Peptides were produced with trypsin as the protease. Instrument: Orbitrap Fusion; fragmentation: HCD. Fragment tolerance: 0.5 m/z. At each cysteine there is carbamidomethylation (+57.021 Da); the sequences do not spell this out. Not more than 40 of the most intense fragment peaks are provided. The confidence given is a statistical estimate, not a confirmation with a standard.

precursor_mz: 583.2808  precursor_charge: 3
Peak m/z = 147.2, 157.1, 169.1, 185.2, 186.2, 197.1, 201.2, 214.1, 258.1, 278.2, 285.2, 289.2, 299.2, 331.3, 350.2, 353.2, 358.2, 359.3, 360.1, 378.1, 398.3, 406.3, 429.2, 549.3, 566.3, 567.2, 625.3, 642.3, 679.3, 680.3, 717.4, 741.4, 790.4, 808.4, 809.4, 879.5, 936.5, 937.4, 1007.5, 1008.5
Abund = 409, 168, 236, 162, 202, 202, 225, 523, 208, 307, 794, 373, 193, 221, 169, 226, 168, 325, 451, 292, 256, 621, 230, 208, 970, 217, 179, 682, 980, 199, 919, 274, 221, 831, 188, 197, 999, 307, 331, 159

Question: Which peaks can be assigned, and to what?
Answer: 147.2 y1; 186.2 a2; 197.1 b2-NH3; 214.1 b2; 278.2 y2; 285.2 b3; 331.3 y3-H2O; 398.3 b4; 406.3 y4; 549.3 y5-NH3; 566.3 y5; 567.2 y5 iso1; 625.3 b6-NH3; 642.3 b6; 679.3 y6; 680.3 y6 iso1; 741.4 b7; 790.4 y7-H2O; 808.4 y7; 809.4 y7 iso1; 879.5 y8; 936.5 y9; 937.4 y9 iso1; 1007.5 y10; 1008.5 y10 iso1

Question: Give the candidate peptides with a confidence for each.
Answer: VNAIEDVAGAELCGAMK, 0.99

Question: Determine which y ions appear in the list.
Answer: y1, y2, y4, y5, y6, y7, y8, y9 and y10.